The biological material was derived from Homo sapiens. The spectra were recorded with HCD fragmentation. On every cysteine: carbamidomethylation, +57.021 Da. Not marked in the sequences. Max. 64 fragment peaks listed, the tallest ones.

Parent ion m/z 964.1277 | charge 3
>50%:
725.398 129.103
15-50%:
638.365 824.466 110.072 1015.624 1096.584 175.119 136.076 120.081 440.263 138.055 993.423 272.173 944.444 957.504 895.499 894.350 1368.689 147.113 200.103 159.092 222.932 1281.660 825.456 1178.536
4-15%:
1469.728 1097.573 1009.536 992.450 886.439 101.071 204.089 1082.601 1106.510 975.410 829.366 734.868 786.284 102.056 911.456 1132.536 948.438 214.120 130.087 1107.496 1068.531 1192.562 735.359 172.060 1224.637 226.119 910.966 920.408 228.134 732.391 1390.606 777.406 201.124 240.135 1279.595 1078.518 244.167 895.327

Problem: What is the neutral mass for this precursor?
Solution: 2889.361 Da, where the mass equals 3 times (m/z − 1.00728).

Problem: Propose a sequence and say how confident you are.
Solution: AQETGDNLYWGSVTGSQSNAVSPTPAPR 99%

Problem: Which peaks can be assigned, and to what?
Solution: 101.071 imm Q | 102.056 imm E | 136.076 imm Y | 159.092 imm W | 175.119 y1 | 200.103 b2 | 201.124 VT internal | 228.134 NL internal | 272.173 y2 | 440.263 y4 | 638.365 y6 | 725.398 y7 | 824.466 y8 | 829.366 b8 | 895.499 y9 | 975.410 b9-NH3 | 992.450 b9 | 1009.536 y10 | 1096.584 y11 | 1224.637 y12 | 1368.689 y14 | 1469.728 y15

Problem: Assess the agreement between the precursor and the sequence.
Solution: m/z calculated: 964.1249. Resulting error: +2.9 ppm.

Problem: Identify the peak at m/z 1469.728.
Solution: m/z 1469.728 is due to y15, that is, the last 15 residues (TGSQSNAVSPTPAPR), charge 1+.

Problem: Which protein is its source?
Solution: Complement C4-A (C4A, P0C0L4), residues 1221 to 1248 (shared; other genes: 1).